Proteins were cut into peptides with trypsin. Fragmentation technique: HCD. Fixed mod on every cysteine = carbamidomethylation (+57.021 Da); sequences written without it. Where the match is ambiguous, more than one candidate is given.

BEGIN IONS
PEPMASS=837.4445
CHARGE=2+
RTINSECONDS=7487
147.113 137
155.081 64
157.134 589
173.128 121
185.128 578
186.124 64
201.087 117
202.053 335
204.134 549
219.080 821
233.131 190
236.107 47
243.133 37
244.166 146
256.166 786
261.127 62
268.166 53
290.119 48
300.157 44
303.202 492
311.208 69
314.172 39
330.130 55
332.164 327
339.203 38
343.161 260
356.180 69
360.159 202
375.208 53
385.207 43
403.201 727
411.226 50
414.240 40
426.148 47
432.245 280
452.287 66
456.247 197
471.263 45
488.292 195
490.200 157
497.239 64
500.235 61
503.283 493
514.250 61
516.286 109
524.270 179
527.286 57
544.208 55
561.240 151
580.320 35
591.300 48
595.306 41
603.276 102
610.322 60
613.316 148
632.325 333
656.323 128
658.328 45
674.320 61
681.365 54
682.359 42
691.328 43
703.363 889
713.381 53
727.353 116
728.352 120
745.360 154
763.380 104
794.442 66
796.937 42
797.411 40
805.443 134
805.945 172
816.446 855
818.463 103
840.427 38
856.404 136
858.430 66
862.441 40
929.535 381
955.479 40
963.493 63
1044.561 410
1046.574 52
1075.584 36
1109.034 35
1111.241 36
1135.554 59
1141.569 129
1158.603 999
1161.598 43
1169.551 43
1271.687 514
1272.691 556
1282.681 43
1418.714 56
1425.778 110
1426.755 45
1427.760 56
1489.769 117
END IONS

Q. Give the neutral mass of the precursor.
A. It is 1672.874 Da, since (m/z − 1.00728) × 2 gives that value.

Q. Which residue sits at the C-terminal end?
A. K (lysine).

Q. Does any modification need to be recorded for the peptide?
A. Yes - oxidation on M4.

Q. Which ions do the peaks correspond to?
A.
  147.11 y1 +K
  204.13 y2 +G
  303.20 y3 +V
  432.25 y4 +E
  503.28 y5 +A
  632.33 y6 +E
  703.36 y7 +A
  816.45 y8 +I
  929.54 y9 +I
  1044.56 y10 +D
  1158.60 y11 +N
  1271.69 y12 +I
  1418.71 y13 +M[Oxidation]
  1489.77 y14 +A
  185.13 b2 +AI
  256.17 b3 +A
  403.20 b4 +M[Oxidation]
  516.29 b5 +I
  745.36 b7 +ND
  858.43 b8 +I
  186.12 y2-H2O
  414.24 y4-H2O
  1141.57 y11-NH3
  339.20 b4-CH4SO
  452.29 b5-CH4SO
  794.44 b8-CH4SO
  840.43 b8-H2O
  157.13 a2
  375.21 a4
  488.29 a5
  805.44 prec-CH4SO 2+
  201.09 internal AE
  219.08 internal AM[Oxidation]
  233.13 internal M[Oxidation]I-CO
  261.13 internal M[Oxidation]I
  300.16 internal AEV
  314.17 internal IAE
  330.13 internal EAE
  332.16 internal IAM[Oxidation]
  343.16 internal IND
  385.21 internal IAEA
  456.25 internal INDI
  490.20 internal M[Oxidation]IND
  805.95 prec-CH4SO 2+ iso1
  1272.69 y12 iso1

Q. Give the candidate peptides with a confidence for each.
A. AIAM[Oxidation]INDIIAEAEVGK
Confidence: 99%